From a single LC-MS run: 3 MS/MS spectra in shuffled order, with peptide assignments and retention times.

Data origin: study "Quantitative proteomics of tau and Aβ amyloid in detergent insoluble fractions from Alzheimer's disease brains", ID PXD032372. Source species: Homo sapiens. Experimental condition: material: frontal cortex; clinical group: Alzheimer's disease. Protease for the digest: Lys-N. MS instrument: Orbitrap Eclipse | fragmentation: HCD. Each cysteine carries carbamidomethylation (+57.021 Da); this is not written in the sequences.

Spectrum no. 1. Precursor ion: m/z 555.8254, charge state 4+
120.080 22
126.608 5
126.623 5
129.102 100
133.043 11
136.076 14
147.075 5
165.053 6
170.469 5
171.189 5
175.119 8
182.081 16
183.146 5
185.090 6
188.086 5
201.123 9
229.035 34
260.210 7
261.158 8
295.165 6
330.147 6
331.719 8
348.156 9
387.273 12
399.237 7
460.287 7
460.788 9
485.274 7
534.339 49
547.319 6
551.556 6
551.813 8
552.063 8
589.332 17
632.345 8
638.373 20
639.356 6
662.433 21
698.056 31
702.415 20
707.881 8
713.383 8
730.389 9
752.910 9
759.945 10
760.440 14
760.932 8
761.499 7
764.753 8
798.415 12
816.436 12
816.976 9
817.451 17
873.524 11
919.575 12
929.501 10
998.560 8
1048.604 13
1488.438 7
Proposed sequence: KPSYLIDKNLESAVKFIVR
How sure: confident
Labelled peaks:
y4 534.34
y18³⁺ 698.06
F immonium 120.08
y5 662.43
b6 702.42
y11²⁺ 638.37
b7 817.45
b5 589.33
Y immonium 136.08
y9 1048.60
y8 919.58
y3 387.27
y13²⁺ 759.95
int(PSY) 348.16
b13²⁺ 730.39
y5²⁺ 331.72
int(FI) 261.16
y1 175.12
y8²⁺ 460.29
y6 761.50
int(KNLE) 485.27
int(PS) 185.09
RT: 82.2 min

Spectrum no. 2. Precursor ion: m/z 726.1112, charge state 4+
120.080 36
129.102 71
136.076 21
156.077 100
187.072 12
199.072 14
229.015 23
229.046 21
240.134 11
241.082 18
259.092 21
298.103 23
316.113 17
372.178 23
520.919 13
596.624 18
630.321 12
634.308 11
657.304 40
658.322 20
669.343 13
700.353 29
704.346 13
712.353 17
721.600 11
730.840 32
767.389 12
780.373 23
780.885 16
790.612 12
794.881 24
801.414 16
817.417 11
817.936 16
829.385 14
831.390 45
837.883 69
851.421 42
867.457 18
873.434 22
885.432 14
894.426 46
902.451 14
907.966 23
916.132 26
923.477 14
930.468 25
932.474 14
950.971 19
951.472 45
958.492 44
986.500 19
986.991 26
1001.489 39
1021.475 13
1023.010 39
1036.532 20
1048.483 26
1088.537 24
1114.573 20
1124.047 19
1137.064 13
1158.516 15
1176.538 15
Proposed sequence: (ac)-SELEKAMVALIDVFHQYSGREGDKH
How sure: confident
Labelled peaks:
y1 156.08
y14²⁺ 837.88
y15²⁺ 894.43
b7 831.39
y11²⁺ 657.30
b9 1001.49
F immonium 120.08
y12²⁺ 730.84
b6 700.35
b24³⁺ 916.13
y9 1048.48
b8 930.47
b3 372.18
y13²⁺ 780.37
b23³⁺ 873.43
Y immonium 136.08
b2 259.09
b10 1114.57
y16²⁺ 950.97
y17²⁺ 986.50
b2-H2O 241.08
y15³⁺ 596.62
y10-H2O 1158.52
y10 1176.54
y8 885.43
y14-NH3²⁺ 829.39
y20²⁺ 1137.06
int(EG) 187.07
y16³⁺ 634.31
p-H2O⁴⁺ 721.60
RT: 107.1 min

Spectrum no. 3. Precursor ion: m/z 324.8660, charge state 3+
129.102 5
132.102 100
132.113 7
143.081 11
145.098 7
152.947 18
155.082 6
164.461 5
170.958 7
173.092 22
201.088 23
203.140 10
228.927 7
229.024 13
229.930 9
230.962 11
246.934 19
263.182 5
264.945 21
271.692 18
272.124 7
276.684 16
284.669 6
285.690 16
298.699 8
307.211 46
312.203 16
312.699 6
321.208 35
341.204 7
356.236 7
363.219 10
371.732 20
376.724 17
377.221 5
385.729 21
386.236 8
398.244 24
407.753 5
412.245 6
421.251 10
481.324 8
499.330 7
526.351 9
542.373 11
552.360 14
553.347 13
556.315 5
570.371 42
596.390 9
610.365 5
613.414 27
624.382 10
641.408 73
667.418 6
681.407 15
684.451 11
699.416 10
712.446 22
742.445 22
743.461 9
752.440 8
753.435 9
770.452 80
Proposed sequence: KRITAAEAL
How sure: confident
Labelled peaks:
y1 132.10
b7 770.45
b6 641.41
b5 570.37
b6²⁺ 321.21
a6 613.41
int(AE) 201.09
int(TA) 173.09
b7²⁺ 385.73
b7-H2O²⁺ 376.72
b5-H2O²⁺ 276.68
b5²⁺ 285.69
b6-H2O²⁺ 312.20
b5-H2O 552.36
b5-NH3 553.35
int(AA) 143.08
a5 542.37
y2 203.14
b6-NH3 624.38
b8²⁺ 421.25
b7-H2O 752.44
b4-H2O 481.32
b4 499.33
int(AAE) 272.12
int(TA-CO) 145.10
b6-NH3²⁺ 312.70
b8-H2O²⁺ 412.25
int(TA-H2O) 155.08
RT: 26.9 min